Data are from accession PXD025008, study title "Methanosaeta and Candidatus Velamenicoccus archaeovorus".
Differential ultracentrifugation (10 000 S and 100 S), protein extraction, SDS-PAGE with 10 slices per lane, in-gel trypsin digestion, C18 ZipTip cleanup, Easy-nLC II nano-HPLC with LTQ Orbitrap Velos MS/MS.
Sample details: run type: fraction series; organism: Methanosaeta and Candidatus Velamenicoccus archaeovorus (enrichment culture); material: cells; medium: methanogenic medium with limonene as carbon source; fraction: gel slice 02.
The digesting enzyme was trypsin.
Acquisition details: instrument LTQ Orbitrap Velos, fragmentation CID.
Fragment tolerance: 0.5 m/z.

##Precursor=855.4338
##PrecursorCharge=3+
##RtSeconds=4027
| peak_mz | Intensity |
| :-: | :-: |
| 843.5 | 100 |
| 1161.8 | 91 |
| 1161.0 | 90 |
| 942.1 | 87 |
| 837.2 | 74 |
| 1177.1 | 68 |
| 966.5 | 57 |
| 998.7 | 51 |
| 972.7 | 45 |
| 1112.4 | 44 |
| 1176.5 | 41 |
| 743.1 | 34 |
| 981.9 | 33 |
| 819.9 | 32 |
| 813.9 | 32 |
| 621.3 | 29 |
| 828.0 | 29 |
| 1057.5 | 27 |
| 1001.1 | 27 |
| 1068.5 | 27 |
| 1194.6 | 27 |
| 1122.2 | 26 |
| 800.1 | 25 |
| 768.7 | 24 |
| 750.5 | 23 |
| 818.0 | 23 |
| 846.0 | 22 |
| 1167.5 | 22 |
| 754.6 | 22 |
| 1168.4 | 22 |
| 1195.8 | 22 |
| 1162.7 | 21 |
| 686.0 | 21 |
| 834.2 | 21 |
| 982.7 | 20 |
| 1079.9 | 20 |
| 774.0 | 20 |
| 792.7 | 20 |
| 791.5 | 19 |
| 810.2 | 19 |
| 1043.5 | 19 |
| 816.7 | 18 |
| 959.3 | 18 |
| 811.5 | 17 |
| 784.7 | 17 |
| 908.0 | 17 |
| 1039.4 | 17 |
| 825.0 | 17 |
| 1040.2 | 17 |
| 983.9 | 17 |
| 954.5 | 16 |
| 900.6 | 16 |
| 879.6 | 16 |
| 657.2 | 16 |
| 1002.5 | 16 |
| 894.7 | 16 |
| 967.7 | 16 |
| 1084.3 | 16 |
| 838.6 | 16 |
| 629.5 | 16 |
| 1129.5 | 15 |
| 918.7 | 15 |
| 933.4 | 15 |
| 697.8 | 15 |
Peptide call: LVEGGILGNM[Oxidation]KLEDLSEEGLEFR
Estimated confidence: almost certain
Close rivals: nothing close
Modifications: oxidation on M10; Formula: C111H182N28O39S; Calculated monoisotopic mass: 2563.2840 Da; Precursor error: -1.7 ppm; Share of listed intensity explained: 36%; Bonds covered: 12 of 22; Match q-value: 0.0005; Neutral mass: 2563.280 Da; Order taken from the database: L1-V2, G4-I6, G8-E13, D14-L15, F22-R23
Fragment matches:
621.3,y5 or b12^2
686.0,b13^2
750.5,y6
800.1,b15^2
843.5,b16^2
879.6,y7
908.0,b17^2
942.1,y16^2
966.5,y8
972.7,b18^2
998.7,y17^2
1001.1,b19^2
1057.5,b20^2
1112.4,y20^2
1122.2,b21^2
1176.5,y21^2
1194.6,y10